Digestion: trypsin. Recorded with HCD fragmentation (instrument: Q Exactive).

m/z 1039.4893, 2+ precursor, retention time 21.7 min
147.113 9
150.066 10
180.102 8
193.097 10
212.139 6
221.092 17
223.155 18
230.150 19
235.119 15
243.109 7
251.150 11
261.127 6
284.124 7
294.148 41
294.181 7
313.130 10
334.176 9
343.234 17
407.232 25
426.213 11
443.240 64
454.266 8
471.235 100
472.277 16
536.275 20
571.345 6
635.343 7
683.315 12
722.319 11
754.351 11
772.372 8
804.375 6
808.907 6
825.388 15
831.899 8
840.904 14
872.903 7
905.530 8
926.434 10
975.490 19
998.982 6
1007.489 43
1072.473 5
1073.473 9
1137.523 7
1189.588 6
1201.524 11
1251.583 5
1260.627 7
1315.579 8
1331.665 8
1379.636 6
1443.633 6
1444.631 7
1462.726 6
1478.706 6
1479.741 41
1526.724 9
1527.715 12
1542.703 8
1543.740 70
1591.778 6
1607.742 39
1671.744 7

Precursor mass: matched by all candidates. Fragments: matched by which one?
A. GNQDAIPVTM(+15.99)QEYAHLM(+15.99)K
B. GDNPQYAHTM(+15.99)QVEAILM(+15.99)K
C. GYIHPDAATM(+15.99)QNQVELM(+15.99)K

C

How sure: 0.99
Peaks accounted for:
471.235 b4
1543.740 y14-CH4SO
443.240 a4
1007.489 p-CH4SO^2
294.148 y2
1607.742 y14
407.232 y3
536.275 y4
230.150 y2-CH4SO
223.155 IH-CO internal
343.234 y3-CH4SO
221.092 b2
472.277 y4-CH4SO
825.388 b8
235.119 HP internal
840.904 y15-CH4SO^2
683.315 b6
754.351 b7
1201.524 b11
722.319 b13^2
251.150 IH internal
193.097 a2
926.434 b9
147.113 y1
1073.473 b10
334.176 b3
772.372 y14-CH4SO^2
1542.703 b14
1331.665 y12-CH4SO
1315.579 b12
1671.744 b15
872.903 y15^2
243.109 QN internal
1444.631 b13 isotope
284.124 PDA internal
635.343 y5
1260.627 y11-CH4SO
804.375 y14^2
571.345 y5-CH4SO
1478.706 b14-CH4SO
1379.636 b13-CH4SO
261.127 LM(+15.99) internal
1189.588 y10-CH4SO
1443.633 b13
1251.583 b12-CH4SO